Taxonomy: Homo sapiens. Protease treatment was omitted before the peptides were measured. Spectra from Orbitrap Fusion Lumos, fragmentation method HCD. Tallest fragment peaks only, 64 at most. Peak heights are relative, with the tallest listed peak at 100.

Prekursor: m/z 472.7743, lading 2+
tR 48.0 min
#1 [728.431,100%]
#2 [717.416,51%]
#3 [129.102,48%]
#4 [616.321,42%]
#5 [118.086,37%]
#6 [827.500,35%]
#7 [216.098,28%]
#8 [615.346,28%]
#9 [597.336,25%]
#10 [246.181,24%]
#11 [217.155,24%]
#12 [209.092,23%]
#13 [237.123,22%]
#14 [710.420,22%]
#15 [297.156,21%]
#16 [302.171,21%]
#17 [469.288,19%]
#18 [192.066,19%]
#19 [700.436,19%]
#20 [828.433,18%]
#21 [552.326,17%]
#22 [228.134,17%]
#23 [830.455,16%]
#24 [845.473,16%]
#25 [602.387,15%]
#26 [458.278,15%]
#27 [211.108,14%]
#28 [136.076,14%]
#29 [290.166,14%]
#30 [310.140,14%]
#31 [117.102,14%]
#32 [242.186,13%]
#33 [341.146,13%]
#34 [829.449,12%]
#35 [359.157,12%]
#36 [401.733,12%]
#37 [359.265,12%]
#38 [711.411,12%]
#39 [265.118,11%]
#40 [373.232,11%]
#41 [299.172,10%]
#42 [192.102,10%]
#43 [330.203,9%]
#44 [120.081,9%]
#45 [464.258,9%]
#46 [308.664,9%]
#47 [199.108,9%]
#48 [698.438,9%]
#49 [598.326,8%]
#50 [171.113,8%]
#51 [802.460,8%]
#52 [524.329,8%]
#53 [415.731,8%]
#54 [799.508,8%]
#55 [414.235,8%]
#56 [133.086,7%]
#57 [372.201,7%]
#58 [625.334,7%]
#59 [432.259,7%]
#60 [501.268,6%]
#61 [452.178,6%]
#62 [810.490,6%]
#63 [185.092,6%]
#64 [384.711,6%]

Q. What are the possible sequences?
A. VQDGSVLKV (prob. 99%)

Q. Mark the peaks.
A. 118.086 (y1); 211.108 (b2-NH3); 228.134 (b2); 246.181 (y2); 359.157 (DGSV internal); 359.265 (y3); 414.235 (b8++); 464.258 (parent-NH3++); 602.387 (y6); 717.416 (y7); 845.473 (y8)

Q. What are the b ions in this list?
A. b2 and b8.